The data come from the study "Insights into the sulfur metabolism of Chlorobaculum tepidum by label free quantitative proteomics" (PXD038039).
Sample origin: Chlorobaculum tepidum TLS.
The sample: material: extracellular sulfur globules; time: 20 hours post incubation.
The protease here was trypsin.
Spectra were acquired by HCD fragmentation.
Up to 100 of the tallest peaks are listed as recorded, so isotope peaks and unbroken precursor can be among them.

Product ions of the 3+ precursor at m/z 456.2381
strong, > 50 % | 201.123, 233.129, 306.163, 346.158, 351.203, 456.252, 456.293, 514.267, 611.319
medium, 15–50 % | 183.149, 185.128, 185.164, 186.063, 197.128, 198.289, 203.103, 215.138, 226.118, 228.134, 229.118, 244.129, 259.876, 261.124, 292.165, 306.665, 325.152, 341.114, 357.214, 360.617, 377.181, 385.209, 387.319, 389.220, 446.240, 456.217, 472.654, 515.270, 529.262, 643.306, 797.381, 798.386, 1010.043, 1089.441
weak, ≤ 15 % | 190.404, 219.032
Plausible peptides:
1. IKDIGDNPYKGF | 90%
Mods: none
Monoisotopic mass: 1365.6929 Da
Cleavages seen: 4 of 11
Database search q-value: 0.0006
Source protein: Heterodisulfide reductase, subunit A/hydrogenase, delta subunit, putative (CT0867, Q8KE25)
Location: 739-750
Species: Chlorobaculum tepidum
Measured neutral mass: 1365.692 Da
Fragment ions:
306.163 y5++
611.319 y5
351.203 y3
514.267 y4
357.214 b3
446.240 int PYKG
515.270 y4 13C
389.220 int PYK
306.665 y5++ 13C